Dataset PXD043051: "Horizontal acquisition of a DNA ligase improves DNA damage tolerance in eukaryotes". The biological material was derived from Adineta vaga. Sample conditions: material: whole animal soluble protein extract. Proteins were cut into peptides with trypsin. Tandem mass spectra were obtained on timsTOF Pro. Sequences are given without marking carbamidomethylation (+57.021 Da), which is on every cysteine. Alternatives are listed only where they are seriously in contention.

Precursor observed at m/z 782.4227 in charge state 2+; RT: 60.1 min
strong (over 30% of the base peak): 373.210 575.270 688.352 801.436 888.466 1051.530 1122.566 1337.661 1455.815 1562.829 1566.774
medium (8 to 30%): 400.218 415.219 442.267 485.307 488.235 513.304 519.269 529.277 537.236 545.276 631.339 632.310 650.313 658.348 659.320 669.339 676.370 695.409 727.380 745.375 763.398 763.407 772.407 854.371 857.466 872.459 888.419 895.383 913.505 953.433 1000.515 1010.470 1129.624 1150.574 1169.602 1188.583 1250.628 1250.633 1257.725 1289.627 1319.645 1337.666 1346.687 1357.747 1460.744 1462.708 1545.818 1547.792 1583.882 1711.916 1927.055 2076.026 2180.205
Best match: LISQAYSILSDPEK
How sure: 0.99
Theoretical neutral mass: 1562.8192 Da | Explained intensity: 50% | Bonds covered: 10 of 13 | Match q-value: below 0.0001 | Observed mass: 1562.831 Da
Marked peaks: 373.210 -> y(3), 400.218 -> int(ISQA), 442.267 -> b(4), 485.307 -> a(5), 488.235 -> y(4), 513.304 -> b(5), 575.270 -> y(5), 669.339 -> y(12)++, 676.370 -> b(6), 688.352 -> y(6), 763.398 -> b(7), 801.436 -> y(7), 888.466 -> y(8), 1051.530 -> y(9), 1122.566 -> y(10), 1250.628 -> y(11), 1319.645 -> y(12)-H2O, 1337.661 -> y(12)